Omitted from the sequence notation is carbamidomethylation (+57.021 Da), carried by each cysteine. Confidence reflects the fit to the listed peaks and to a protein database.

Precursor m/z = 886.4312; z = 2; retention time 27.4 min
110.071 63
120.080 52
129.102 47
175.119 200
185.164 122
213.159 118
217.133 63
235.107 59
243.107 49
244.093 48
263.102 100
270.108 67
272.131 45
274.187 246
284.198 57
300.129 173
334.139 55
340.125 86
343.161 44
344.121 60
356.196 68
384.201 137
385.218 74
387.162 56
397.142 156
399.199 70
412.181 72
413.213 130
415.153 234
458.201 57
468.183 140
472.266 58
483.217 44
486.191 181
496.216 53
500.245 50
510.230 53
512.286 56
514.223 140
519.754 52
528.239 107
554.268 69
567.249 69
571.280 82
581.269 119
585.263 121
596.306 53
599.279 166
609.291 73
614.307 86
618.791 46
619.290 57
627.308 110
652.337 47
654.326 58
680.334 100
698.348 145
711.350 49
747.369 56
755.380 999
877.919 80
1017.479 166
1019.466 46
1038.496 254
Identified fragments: y1 +R (175.119) | y2 +V (274.187) | y5 +HNE (654.326) | y6 +T (755.380) | y9 +PAD (1038.496) | y9++ (519.754) | b2 +FD (263.102) | b3 +A (334.139) | b9 (1017.479) | y3-H2O (385.218) | y4-NH3 (500.245) | y12-NH3++ (711.350) | b11-H2O++ (619.290) | a2 (235.107) | prec-NH3++ (877.919) | int NEV (343.161) | int DTHN (468.183) | int APFR (472.266) | imm H (110.071) | imm F (120.080)
ID: FDAPFRPADTHNEVR (very strong, 99%)
Precursor mass error: +2.3 ppm | Cleavages seen: 7 of 14 | Stretches of unproven order: F1-D2, P4-R6, P7-D9, H11-E13

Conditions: Recorded for this sample: run type: standard. The spectra were recorded with HCD fragmentation. Sample: chemically synthesised peptides.